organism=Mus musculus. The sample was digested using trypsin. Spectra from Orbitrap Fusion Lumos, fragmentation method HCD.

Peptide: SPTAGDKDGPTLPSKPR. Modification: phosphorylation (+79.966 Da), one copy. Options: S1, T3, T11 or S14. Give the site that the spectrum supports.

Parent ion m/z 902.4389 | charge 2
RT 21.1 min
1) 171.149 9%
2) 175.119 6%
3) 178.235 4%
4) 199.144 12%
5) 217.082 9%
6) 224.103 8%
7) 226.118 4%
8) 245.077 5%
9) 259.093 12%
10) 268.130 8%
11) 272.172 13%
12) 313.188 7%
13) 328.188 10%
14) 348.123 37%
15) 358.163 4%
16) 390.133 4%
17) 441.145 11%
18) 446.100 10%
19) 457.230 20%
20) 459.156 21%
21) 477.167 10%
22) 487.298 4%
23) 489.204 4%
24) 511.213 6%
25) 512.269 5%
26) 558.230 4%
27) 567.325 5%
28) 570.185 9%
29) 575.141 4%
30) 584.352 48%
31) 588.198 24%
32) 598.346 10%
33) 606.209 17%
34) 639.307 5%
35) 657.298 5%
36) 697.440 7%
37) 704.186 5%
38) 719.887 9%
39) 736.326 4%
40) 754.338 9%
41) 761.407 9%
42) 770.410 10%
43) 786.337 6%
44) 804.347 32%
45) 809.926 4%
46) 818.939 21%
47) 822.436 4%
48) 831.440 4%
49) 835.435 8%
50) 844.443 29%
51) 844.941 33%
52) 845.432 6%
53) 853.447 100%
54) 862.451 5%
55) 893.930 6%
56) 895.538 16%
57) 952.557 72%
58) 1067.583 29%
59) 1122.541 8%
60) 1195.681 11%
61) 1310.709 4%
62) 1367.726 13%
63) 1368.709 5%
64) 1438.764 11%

S1 accounts for y15^2 at 770.410 and y16^2 at 818.939, which T3 cannot do. The signal assigned to y16^2 at 818.939, y9 at 952.557 and y10 at 1067.583 is compatible with S1 and not with T11. Checked against y5 at 584.352, y9 at 952.557 and y10 at 1067.583: S1 fits, no fit for S14. Position of the modification: S1. Written out: S[Phospho]PTAGDKDGPTLPSKPR.

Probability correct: 0.98
Fragment matches: 175.119: y1, 272.172: y2, 487.298: y4, 584.352: y5, 697.440: y6, 895.538: y8, 952.557: y9, 1067.583: y10, 1195.681: y11, 598.346: y11^2, 1310.709: y12, 1367.726: y13, 1438.764: y14, 719.887: y14^2, 770.410: y15^2, 818.939: y16^2, 567.325: y5-NH3, 761.407: y15-H2O^2, 809.926: y16-H2O^2, 268.130: b3-H3PO4, 511.213: b6-H3PO4, 639.307: b7-H3PO4, 754.338: b8-H3PO4, 1122.541: b12-H3PO4, 853.447: prec-H3PO4^2, 893.930: prec-NH3^2, 313.188: int. PSK